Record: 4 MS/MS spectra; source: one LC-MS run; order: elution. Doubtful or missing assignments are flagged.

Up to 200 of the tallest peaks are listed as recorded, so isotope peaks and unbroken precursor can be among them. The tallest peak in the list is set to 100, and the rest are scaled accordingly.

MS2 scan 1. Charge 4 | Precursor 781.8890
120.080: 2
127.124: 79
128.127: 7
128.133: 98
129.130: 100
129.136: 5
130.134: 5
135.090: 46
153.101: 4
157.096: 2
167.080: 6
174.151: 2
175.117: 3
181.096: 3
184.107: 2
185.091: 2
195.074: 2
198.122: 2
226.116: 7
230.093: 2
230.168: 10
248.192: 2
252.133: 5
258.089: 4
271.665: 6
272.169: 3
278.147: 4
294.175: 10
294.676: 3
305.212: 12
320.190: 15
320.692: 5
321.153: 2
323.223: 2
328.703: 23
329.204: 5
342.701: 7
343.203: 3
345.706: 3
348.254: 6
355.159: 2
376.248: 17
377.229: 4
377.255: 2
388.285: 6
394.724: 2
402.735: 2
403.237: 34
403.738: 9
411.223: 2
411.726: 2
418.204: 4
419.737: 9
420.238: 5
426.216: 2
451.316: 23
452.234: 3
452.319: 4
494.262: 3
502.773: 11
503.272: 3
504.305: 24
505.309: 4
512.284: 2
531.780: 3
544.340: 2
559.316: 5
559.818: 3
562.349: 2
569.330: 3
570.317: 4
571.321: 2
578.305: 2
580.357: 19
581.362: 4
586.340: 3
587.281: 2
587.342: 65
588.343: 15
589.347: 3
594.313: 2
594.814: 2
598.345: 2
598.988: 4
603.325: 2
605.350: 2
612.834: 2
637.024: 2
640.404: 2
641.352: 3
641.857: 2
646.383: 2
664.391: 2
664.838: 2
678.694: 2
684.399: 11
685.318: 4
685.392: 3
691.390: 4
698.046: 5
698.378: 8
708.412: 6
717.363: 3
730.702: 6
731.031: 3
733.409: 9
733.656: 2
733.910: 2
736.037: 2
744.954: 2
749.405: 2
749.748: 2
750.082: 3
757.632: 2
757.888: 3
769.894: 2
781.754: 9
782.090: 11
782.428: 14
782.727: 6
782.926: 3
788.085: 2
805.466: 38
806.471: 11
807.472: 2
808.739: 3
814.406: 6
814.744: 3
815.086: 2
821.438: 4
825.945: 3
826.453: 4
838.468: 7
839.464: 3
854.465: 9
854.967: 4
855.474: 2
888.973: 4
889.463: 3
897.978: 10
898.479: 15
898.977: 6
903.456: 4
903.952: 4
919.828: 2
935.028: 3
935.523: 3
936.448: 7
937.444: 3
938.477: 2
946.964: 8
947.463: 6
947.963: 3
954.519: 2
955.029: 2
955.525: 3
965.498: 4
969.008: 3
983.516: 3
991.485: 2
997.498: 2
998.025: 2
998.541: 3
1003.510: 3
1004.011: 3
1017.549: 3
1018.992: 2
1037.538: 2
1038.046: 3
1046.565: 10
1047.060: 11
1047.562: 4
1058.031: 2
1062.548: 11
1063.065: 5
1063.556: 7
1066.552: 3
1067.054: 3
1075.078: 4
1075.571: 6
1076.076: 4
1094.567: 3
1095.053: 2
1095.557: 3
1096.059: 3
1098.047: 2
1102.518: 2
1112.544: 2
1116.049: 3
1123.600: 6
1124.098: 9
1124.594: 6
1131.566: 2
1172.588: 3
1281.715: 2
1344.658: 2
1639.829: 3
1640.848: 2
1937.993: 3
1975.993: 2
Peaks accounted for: no assignments
Proposed peptide: not identified

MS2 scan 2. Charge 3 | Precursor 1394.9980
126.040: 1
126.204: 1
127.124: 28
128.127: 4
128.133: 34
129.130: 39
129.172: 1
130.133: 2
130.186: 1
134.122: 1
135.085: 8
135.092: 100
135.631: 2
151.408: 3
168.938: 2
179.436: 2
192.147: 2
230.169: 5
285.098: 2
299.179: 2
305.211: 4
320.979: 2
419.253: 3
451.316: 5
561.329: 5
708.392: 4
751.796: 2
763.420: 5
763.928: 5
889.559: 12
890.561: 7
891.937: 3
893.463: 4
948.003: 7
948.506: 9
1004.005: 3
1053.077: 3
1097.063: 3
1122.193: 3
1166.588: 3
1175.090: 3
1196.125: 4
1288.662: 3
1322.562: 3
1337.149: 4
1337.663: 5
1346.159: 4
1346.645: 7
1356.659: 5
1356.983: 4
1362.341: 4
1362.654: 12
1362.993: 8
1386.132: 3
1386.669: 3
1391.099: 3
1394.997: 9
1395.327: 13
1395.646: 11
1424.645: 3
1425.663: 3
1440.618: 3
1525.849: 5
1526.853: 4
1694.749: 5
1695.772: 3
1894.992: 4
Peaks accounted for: tag reporter at 127.124, tag reporter at 128.127, tag reporter at 128.133, tag reporter at 129.130, tag reporter at 130.133, tag ion at 305.211, b1+ at 419.253, y1+ at 451.316, b3+ at 561.329, b4+ at 708.392, y11++ at 763.420, y11++ isotope at 763.928, y5+ at 889.559, y5+ isotope at 890.561, b6+ at 893.463, y15++ at 948.003, y15++ isotope at 948.506, b13+ at 1424.645, y11+ at 1525.849, y11+ isotope at 1526.853, b16-H3PO4+ at 1694.749, y15+ at 1894.992
Proposed peptide: [TMTpro]-NAAFGQSGGAGSDSNS[Phospho]PGNVQPNSAPSVESHPVLEK[TMTpro] as its M+1 isotope
Confidence: 0.60
Runners-up: [TMTpro]-NAAFGQS[Phospho]GGAGSDSNSPGNVQPNSAPSVESHPVLEK[TMTpro] as its M+1 isotope (confidence 0.10); [TMTpro]-NAAFGQSGGAGSDS[Phospho]NSPGNVQPNSAPSVESHPVLEK[TMTpro] as its M+1 isotope (confidence 0.10); [TMTpro]-NAAFGQSGGAGS[Phospho]DSNSPGNVQPNSAPSVESHPVLEK[TMTpro] as its M+1 isotope (confidence 0.05)

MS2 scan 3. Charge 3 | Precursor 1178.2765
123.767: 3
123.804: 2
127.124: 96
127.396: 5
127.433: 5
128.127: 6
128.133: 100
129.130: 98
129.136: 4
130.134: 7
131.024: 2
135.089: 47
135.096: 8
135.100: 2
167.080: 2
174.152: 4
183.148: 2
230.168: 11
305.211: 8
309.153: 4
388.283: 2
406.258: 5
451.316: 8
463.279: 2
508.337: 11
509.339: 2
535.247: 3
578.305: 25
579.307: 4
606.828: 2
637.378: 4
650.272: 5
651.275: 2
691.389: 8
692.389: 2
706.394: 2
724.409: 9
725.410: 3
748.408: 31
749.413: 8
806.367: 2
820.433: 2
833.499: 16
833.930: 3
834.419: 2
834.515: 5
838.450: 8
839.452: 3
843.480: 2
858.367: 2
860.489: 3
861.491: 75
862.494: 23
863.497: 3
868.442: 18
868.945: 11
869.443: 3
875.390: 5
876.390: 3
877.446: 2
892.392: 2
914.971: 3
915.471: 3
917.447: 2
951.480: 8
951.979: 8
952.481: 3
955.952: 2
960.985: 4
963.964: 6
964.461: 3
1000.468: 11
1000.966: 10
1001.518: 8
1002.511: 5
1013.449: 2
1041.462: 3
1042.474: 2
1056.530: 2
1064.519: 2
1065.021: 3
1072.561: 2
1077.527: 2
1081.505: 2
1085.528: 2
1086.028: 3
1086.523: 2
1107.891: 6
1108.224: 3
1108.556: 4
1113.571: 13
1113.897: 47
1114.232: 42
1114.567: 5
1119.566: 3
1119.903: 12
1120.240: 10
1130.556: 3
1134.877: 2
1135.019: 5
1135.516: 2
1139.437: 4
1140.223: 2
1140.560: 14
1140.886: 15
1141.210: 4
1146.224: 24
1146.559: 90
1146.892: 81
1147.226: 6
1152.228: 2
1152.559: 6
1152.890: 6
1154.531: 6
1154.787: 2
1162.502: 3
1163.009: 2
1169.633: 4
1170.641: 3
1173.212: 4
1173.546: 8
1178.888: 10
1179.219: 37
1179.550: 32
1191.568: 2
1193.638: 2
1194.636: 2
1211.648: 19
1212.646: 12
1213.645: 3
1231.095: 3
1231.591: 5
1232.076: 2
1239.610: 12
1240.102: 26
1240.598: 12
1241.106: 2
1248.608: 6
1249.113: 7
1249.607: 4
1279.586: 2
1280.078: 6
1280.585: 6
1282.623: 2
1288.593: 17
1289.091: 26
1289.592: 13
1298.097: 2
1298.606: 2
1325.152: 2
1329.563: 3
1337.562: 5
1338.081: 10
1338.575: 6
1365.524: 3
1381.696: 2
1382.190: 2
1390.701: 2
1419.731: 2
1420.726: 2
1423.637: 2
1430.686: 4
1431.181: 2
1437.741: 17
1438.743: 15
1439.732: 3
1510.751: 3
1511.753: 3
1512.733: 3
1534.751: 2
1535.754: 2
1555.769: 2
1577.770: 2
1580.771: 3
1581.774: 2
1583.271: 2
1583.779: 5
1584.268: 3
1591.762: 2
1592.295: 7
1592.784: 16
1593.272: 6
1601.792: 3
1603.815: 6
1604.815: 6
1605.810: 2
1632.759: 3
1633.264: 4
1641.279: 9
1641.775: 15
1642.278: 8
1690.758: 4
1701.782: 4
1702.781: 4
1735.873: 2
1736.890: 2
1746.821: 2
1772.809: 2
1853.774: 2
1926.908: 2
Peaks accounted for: tag reporter at 127.124, tag reporter at 128.127, tag reporter at 128.133, tag reporter at 129.130, tag reporter at 129.136, tag reporter at 130.134, tag ion at 305.211, int(PPN) at 309.153, b1+ at 406.258, b2+ at 463.279, int(PPNPE) at 535.247, b3+ at 578.305, b3+ isotope at 579.307, int(PPNPED) at 650.272, int(PPNPED) isotope at 651.275, b4+ at 691.389, b4+ isotope at 692.389, int(SEGK[TMTpro]) at 706.394, b5+ at 748.408, b5+ isotope at 749.413, a6+ at 833.499, b13++ at 833.930, b6-H2O+ at 843.480, b6+ at 861.491, b6+ isotope at 862.494, b6+ 2nd isotope at 863.497, b14-H2O++ at 868.442, b14-H2O++ isotope at 868.945, b14-H2O++ 2nd isotope at 869.443, b14++ at 877.446, b9+ at 1169.633, b9+ isotope at 1170.641, y23++ at 1420.726, b12+ at 1510.751, b12+ isotope at 1511.753, b14-H2O+ at 1735.873, b14-H2O+ isotope at 1736.890
Proposed peptide: [TMTpro]-TGDLGIPPNPEDRSPSPEPIYNSEGK[TMTpro]R as its M+2 isotope
Confidence: 0.85
Runners-up: none

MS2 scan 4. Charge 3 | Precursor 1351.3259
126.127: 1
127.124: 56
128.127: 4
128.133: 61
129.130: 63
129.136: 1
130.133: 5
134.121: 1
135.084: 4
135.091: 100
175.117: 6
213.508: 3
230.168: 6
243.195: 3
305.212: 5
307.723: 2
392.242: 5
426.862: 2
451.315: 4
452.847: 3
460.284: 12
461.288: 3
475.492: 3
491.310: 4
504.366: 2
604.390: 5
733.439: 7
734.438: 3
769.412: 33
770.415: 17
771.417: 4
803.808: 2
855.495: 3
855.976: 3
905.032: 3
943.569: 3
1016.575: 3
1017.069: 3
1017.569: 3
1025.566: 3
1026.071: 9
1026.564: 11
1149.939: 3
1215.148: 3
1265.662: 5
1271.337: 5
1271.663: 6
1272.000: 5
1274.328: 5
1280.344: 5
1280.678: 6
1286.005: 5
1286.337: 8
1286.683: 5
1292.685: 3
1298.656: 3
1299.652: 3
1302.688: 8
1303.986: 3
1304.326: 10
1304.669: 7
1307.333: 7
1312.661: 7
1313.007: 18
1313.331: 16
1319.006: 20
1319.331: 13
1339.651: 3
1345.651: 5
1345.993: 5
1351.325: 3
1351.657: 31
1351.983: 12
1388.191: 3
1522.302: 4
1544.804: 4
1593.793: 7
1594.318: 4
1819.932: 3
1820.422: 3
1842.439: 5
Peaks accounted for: tag reporter at 126.127, tag reporter at 127.124, tag reporter at 128.127, tag reporter at 128.133, tag reporter at 129.130, tag reporter at 129.136, tag reporter at 130.133, y1+ at 175.117, tag ion at 305.212, b1+ at 392.242, y4+ at 460.284, y4+ isotope at 461.288, b2+ at 491.310, b3+ at 604.390, b4+ at 733.439, b4+ isotope at 734.438, y7+ at 769.412, y7+ isotope at 770.415, y7+ 2nd isotope at 771.417, b6+ at 943.569, b17-H3PO4++ at 1025.566, b17-H3PO4++ isotope at 1026.071, b17-H3PO4++ 2nd isotope at 1026.564
Proposed peptide: [TMTpro]-SVIEPLPVTPTRDVATS[Phospho]PISPTENNTT[Phospho]PPDALTR as its M+1 isotope
Confidence: 0.35
Runners-up: [TMTpro]-SVIEPLPVTPTRDVATS[Phospho]PIS[Phospho]PTENNTTPPDALTR as its M+1 isotope (confidence 0.20); [TMTpro]-SVIEPLPVTPTRDVATS[Phospho]PISPT[Phospho]ENNTTPPDALTR as its M+1 isotope (confidence 0.05); [TMTpro]-SVIEPLPVTPTRDVATS[Phospho]PISPTENNT[Phospho]TPPDALTR as its M+1 isotope (confidence 0.05)

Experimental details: Organisms in this study: Homo sapiens and Bos taurus. The study develops a post-labelling treatment to reverse over-labelling of serine, threonine and tyrosine residues by NHS-ester isobaric (TMT) reagents, aiming to improve identification and quantitation. A BSA/casein digest was treated with methanol, ammonium hydroxide, hydroxylamine or methylamine, and TMTpro-labelled Expi293 human cell peptides were quenched with Tris, hydroxylamine or methylamine, then pooled and phospho-enriched to test compatibility with phosphopeptides. The sample: strain: Expi293; material: cell line tryptic peptides; treatment: pooled quench conditions; extract: phosphopeptide enriched (Zr IMAC); pooled channels: Tris, hydroxylamine, methylamine quench. Enzyme used for proteolysis: trypsin. The instrument was Orbitrap Ascend, and the fragmentation method was HCD.